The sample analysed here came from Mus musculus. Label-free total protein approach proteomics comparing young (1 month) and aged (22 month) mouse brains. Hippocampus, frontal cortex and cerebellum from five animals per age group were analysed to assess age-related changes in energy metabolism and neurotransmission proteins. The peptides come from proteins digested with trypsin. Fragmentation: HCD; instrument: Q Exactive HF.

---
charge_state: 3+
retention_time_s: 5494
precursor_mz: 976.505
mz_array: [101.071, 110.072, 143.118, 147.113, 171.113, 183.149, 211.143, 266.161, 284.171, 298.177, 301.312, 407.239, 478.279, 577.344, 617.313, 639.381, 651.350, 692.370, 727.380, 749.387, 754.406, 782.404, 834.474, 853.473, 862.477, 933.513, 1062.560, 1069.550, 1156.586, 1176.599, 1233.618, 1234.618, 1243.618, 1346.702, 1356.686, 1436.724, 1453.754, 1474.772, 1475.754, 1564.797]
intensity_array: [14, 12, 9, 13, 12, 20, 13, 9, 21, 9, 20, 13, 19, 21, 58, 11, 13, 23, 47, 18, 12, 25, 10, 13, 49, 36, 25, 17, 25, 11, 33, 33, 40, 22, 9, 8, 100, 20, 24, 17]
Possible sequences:
- AVVHAVDGIAENGIQPLSSSEVDELIHK (prob. 0.99)
Mods: none
Theoretical neutral mass: 2926.5036 Da
Matched intensity: 91%
Observed mass: 2926.493 Da
Stretches of unproven order: A1-V2, V3-H4, S20-E21, E24-I26
What each peak is:
- 147.113: y1
- 284.171: y2
- 639.381: y5
- 754.406: y6
- 853.473: y7
- 1069.550: y9
- 1156.586: y10
- 1243.618: y11
- 1356.686: y12
- 1453.754: y13
- 727.380: y13^2
- 171.113: b2
- 407.239: b4
- 478.279: b5
- 577.344: b6
- 692.370: b7
- 749.387: b8
- 862.477: b9
- 933.513: b10
- 1062.560: b11
- 1176.599: b12
- 1233.618: b13
- 617.313: b13^2
- 1346.702: b14
- 1474.772: b15
- 266.161: y2-H2O
- 1436.724: y13-NH3
- 782.404: y14-H2O^2
- 143.118: a2
- 183.149: int PL-CO
- 211.143: int PL
- 298.177: int PLS
- 101.071: imm. Q
- 110.072: imm. H
- 1234.618: b13+i